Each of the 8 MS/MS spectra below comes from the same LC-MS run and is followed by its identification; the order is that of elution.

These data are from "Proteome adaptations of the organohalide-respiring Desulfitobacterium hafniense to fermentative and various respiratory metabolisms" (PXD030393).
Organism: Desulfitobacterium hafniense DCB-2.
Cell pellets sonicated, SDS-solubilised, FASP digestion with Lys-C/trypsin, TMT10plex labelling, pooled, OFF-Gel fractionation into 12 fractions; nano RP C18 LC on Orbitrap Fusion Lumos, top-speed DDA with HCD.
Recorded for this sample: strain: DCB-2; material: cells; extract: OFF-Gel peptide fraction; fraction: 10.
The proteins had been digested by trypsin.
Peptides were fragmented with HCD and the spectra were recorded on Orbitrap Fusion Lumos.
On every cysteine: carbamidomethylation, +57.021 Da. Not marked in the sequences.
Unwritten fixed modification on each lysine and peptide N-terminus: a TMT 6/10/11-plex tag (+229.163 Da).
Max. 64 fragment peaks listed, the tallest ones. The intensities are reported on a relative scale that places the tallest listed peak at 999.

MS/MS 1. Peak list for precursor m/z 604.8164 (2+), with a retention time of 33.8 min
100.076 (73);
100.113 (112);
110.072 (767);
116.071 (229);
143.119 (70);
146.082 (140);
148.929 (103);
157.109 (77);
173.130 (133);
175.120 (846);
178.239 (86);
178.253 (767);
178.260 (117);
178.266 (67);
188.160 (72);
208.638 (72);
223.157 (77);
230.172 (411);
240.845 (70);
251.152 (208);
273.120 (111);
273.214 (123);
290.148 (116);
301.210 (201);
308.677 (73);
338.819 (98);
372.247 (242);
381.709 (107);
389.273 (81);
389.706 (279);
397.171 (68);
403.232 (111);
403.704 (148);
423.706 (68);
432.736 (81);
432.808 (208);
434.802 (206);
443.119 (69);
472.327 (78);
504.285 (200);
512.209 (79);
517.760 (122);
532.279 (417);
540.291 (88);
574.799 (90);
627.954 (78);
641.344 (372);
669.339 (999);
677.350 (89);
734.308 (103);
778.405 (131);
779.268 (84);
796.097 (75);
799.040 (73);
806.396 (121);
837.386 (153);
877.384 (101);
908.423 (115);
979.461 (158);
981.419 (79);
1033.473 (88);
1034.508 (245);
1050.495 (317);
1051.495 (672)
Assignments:
y1: 175.120
y2: 290.148
y3: 403.232
y4: 540.291
y5: 677.350
y6: 837.386
y7: 908.423
b1: 301.210
b2: 372.247
b3: 532.279
b4: 669.339
b5: 806.396
b5^2+: 403.704
b7: 1034.508
b7^2+: 517.760
y1-18: 157.109
y2-17: 273.120
a1: 273.214
a3: 504.285
a4: 641.344
a5: 778.405
int HL-28: 223.157
int HL: 251.152
imm H: 110.072
cleaved tag: 230.172
Candidate: AACHHLDR
How sure: 99%
Not ruled out: -
Matched intensity: 54%
Observed mass: 1207.618 Da
Order taken from the database: none

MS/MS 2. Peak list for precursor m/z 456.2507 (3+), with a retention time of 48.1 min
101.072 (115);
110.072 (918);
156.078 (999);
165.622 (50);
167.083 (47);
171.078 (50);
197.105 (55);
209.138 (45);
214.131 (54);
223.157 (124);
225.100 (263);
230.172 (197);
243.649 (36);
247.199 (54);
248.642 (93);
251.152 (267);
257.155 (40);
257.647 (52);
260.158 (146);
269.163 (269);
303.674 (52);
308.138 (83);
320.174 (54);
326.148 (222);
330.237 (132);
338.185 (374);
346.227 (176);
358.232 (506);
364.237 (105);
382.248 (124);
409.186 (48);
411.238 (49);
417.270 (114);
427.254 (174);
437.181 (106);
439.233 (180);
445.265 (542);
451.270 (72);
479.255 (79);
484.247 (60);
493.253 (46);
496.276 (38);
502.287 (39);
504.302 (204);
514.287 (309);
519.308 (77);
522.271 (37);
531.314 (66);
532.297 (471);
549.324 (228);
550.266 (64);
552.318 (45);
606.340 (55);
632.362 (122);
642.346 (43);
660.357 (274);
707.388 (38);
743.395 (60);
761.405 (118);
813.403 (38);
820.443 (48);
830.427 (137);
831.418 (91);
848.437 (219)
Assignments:
y1: 156.078
y2: 269.163
y3: 382.248
y4: 519.308
y4^2+: 260.158
y5: 606.340
y5^2+: 303.674
y6: 707.388
b1: 358.232
b2: 445.265
b3: 532.297
b4: 660.357
b5: 761.405
b6: 848.437
b7^2+: 493.253
y2-18: 251.152
y3-18: 364.237
b2-18: 427.254
b3-18: 514.287
b4-18: 642.346
b5-18: 743.395
b6-18: 830.427
b6-17: 831.418
b7-18^2+: 484.247
a1: 330.237
a2: 417.270
a3: 504.302
a4: 632.362
a6: 820.443
int SH-28: 197.105
int SH: 225.100
int TSH-18: 308.138
int SHL-18: 320.174
int TSH: 326.148
int SHL: 338.185
int TSHL: 439.233
int SHLI: 451.270
imm Q: 101.072
imm H: 110.072
cleaved tag: 230.172
Candidate: QSSQTSHLIH
How sure: 99%
Not ruled out: -
Matched intensity: 83%
Observed mass: 1365.730 Da
Order taken from the database: none

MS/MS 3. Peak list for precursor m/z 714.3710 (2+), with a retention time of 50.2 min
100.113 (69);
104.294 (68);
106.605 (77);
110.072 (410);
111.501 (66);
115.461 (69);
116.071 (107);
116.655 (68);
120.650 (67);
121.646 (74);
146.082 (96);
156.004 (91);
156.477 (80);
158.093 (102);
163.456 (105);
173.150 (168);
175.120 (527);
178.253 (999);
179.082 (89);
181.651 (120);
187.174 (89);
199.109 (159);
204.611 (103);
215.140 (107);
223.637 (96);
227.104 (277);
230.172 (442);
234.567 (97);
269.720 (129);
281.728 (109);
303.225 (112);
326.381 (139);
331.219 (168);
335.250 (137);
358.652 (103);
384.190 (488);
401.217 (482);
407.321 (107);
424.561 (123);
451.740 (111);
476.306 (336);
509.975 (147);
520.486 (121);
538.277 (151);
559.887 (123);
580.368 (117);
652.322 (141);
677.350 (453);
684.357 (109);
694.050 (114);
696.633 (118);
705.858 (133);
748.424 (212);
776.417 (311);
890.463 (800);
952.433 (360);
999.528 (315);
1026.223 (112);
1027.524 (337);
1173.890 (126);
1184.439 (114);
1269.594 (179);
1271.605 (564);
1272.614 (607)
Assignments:
y1: 175.120
y3: 401.217
y4: 538.277
y5: 652.322
b1: 331.219
b3: 677.350
b4: 776.417
b5: 890.463
b6: 1027.524
y1-17: 158.093
y3-17: 384.190
y7-17: 952.433
a1: 303.225
a4: 748.424
a6: 999.528
p-17^2+: 705.858
imm H: 110.072
cleaved tag: 230.172
Candidate: TQW[+31.9898]VNHPER
How sure: 90%
Not ruled out: -
Matched intensity: 45%
Observed mass: 1426.727 Da
Order taken from the database: Q2-W3, P7-E8

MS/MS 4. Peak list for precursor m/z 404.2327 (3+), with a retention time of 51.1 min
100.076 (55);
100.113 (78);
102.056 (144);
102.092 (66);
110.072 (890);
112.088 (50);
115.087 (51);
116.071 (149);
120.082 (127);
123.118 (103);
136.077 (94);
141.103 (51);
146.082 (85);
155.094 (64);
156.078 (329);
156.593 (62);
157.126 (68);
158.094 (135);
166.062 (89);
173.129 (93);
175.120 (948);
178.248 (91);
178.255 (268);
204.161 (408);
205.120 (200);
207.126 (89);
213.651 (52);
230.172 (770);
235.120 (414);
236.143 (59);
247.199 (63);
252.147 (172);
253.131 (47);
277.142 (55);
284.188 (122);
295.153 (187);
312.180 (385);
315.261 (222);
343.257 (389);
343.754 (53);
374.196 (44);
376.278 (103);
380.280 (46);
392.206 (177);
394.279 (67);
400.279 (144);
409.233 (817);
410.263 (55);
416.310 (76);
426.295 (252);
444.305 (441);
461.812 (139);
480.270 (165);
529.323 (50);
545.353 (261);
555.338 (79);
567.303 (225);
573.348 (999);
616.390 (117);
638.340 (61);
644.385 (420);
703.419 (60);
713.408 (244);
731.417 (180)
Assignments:
y1: 175.120
y2: 312.180
y2^2+: 156.593
y3: 409.233
y3^2+: 205.120
y4: 480.270
y5: 567.303
y6: 638.340
b1: 343.257
b2: 444.305
b3: 573.348
b4: 644.385
b5: 731.417
y1-17: 158.094
y2-17: 295.153
y3-17: 392.206
b2-18: 426.295
b3-18: 555.338
b5-18: 713.408
a1: 315.261
a2: 416.310
a3: 545.353
a4: 616.390
a5: 703.419
int PH-28: 207.126
int PH: 235.120
imm H: 110.072
imm R-17: 112.088
cleaved tag: 230.172
Candidate: LTQ[+0.9840]ASAPHR
How sure: 99%
Not ruled out: -
Matched intensity: 72%
Observed mass: 1209.676 Da
Order taken from the database: none

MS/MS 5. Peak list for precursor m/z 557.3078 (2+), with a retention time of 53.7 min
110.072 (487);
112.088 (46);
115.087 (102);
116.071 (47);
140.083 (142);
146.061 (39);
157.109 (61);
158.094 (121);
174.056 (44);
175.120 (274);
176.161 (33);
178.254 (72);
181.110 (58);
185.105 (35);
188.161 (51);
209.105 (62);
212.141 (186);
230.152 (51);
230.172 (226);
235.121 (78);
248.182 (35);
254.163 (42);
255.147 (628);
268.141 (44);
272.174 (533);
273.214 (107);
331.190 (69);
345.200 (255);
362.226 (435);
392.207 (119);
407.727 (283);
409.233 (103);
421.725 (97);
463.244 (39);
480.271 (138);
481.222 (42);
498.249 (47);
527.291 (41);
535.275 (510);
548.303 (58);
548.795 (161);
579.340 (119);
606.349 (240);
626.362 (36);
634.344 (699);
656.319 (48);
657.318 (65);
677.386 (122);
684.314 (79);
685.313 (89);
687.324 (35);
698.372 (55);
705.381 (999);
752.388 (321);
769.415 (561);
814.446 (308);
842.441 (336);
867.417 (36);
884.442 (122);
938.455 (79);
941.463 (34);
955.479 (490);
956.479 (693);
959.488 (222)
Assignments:
y1: 175.120
y2: 272.174
y3: 409.233
y4: 480.271
y5: 579.340
y6: 769.415
b1: 345.200
b2: 535.275
b3: 634.344
b4: 705.381
b5: 842.441
b5^2+: 421.725
y1-18: 157.109
y1-17: 158.094
y2-18: 254.163
y2-17: 255.147
y3-17: 392.207
y4-17: 463.244
y6-17: 752.388
a3: 606.349
a4: 677.386
a5: 814.446
p-18^2+: 548.303
p-17^2+: 548.795
int AH-28: 181.110
int AH: 209.105
int HP: 235.121
int W[+3.9949]VAH: 498.249
imm H: 110.072
imm R-17: 112.088
cleaved tag: 230.172
Candidate: DW[+3.9949]VAHPR
How sure: 90%
Not ruled out: -
Matched intensity: 67%
Observed mass: 1112.601 Da
Order taken from the database: none

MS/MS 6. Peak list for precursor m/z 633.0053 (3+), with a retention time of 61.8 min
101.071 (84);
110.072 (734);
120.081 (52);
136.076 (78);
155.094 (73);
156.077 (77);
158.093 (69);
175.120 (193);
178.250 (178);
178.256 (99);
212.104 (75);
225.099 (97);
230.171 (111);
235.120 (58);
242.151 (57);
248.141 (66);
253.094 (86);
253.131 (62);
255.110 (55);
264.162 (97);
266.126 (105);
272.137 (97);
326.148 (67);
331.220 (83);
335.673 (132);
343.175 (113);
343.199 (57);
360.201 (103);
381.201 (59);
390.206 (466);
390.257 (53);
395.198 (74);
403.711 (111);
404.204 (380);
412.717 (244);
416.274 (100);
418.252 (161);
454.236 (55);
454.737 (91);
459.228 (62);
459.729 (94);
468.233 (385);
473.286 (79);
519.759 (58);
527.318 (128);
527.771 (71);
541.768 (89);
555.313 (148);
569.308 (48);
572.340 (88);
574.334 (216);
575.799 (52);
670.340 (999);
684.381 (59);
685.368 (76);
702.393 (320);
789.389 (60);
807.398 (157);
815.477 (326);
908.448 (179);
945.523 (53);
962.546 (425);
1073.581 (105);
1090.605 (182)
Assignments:
y1: 175.120
y3: 360.201
y4: 473.286
y5: 574.334
y6: 702.393
y7: 815.477
y8: 962.546
y9: 1090.605
b1: 331.220
b2: 418.252
b3: 555.313
b4: 670.340
b4^2+: 335.673
b5: 807.398
b5^2+: 404.204
b6^2+: 468.233
b7^2+: 541.768
y1-17: 158.093
y2-17: 272.137
y3-17: 343.175
y6-18: 684.381
y6-17: 685.368
y8-17: 945.523
y9-17: 1073.581
b5-18: 789.389
b5-18^2+: 395.198
b6-18^2+: 459.228
a2: 390.257
a3: 527.318
int SH: 225.099
int IQ: 242.151
int HD: 253.094
int HQ: 266.126
int IQT: 343.199
imm Q: 101.071
imm H: 110.072
imm F: 120.081
cleaved tag: 230.171
Candidate: TSHDHQFIQTIANR
How sure: 99%
Not ruled out: -
Matched intensity: 71%
Observed mass: 1895.994 Da
Order taken from the database: A12-N13

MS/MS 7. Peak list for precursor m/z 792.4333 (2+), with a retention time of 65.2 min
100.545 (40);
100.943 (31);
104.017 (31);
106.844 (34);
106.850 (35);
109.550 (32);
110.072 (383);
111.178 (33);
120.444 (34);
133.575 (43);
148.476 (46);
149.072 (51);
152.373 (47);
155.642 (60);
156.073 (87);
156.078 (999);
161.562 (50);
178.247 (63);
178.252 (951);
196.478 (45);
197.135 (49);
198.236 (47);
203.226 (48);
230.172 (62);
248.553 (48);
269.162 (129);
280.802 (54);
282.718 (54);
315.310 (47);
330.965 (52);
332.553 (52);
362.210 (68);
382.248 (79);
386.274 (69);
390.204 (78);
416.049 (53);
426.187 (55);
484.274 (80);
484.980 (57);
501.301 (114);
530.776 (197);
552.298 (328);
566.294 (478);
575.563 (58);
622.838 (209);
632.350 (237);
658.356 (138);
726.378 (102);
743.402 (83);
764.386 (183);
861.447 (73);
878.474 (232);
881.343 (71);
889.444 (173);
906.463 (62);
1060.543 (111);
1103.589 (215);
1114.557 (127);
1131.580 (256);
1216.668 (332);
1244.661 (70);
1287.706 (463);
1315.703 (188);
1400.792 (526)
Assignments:
y1: 156.078
y2: 269.162
b1: 386.274
b2: 501.301
b4: 743.402
b5: 906.463
b7: 1060.543
b7^2+: 530.776
b8: 1131.580
b8^2+: 566.294
b9: 1244.661
b9^2+: 622.838
b10: 1315.703
b10^2+: 658.356
b2-17: 484.274
b4-17: 726.378
b5-17: 889.444
b8-17: 1114.557
a5: 878.474
a8: 1103.589
a9: 1216.668
a10: 1287.706
imm H: 110.072
cleaved tag: 230.172
Candidate: RDQNYPGAIAIH
How sure: 99%
Not ruled out: -
Matched intensity: 57%
Observed mass: 1582.852 Da
Order taken from the database: Q3-N4, P6-G7

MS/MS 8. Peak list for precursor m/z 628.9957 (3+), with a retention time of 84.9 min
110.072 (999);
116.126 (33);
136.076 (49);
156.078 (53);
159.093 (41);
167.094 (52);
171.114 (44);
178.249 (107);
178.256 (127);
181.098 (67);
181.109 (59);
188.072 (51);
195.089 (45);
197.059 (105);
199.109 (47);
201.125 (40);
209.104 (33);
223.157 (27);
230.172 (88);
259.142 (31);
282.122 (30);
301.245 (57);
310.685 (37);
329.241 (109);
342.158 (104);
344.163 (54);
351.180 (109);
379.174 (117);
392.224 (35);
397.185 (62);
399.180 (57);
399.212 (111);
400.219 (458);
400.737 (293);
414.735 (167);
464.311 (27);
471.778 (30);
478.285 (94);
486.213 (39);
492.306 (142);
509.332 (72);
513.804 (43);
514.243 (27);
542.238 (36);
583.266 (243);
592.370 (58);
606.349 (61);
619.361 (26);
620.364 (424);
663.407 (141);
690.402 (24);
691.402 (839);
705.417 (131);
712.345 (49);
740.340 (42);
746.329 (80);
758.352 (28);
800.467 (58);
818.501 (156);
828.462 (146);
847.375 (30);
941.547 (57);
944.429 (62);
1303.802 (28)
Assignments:
y2: 342.158
y3: 399.180
y4: 486.213
y5: 583.266
y6: 746.329
y7: 847.375
y8: 944.429
b1: 329.241
b2: 492.306
b3: 620.364
b4: 691.402
b5: 828.462
b5^2+: 414.735
b6: 941.547
a1: 301.245
a2: 464.311
a3: 592.370
a4: 663.407
a5: 800.467
int GH-28: 167.094
int PT-28: 171.114
int PT-18: 181.098
int AH-28: 181.109
int GH: 195.089
int PT: 199.109
int AH: 209.104
int SGH: 282.122
int PSGH: 379.174
imm H: 110.072
imm Y: 136.076
imm W: 159.093
cleaved tag: 230.172
Candidate: VYQAHIPTYPSGHW
How sure: 99%
Not ruled out: -
Matched intensity: 64%
Observed mass: 1883.965 Da
Order taken from the database: H13-W14